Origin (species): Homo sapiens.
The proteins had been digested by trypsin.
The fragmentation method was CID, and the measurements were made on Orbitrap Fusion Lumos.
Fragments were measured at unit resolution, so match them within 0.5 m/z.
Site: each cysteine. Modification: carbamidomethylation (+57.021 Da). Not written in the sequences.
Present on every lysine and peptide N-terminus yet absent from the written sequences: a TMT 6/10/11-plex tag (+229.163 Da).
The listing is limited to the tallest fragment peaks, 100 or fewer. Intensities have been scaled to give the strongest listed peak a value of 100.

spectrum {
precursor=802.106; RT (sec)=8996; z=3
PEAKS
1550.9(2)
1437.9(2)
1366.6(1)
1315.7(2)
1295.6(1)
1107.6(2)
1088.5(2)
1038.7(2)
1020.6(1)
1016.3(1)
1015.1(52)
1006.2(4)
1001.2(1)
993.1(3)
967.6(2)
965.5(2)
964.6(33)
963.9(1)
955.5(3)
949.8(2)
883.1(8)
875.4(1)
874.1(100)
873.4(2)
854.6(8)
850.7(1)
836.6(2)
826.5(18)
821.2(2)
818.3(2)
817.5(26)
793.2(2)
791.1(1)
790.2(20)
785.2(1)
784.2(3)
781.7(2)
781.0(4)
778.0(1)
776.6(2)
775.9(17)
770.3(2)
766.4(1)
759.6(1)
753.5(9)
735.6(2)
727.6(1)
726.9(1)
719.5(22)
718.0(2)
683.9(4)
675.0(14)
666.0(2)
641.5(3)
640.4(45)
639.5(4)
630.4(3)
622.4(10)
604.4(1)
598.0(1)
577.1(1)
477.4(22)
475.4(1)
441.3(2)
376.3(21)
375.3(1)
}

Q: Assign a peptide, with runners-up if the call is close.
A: YLSQEEQSTAALTLYTK, 99%

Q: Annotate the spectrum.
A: 376.3 [y1], 477.4 [y2], 640.4 [y3], 753.5 [y4], 854.6 [y5], 967.6 [y6], 1038.7 [y7], 683.9 [b10^2], 1437.9 [b11], 719.5 [b11^2], 1550.9 [b12], 775.9 [b12^2], 826.5 [b13^2], 883.1 [b14^2], 964.6 [b15^2], 1015.1 [b16^2], 622.4 [y3-H2O], 735.6 [y4-H2O], 836.6 [y5-H2O], 639.5 [b9-H2O^2], 675.0 [b10-H2O^2], 817.5 [b13-H2O^2], 874.1 [b14-H2O^2], 955.5 [b15-H2O^2], 1006.2 [b16-H2O^2], 641.5 [y3+i]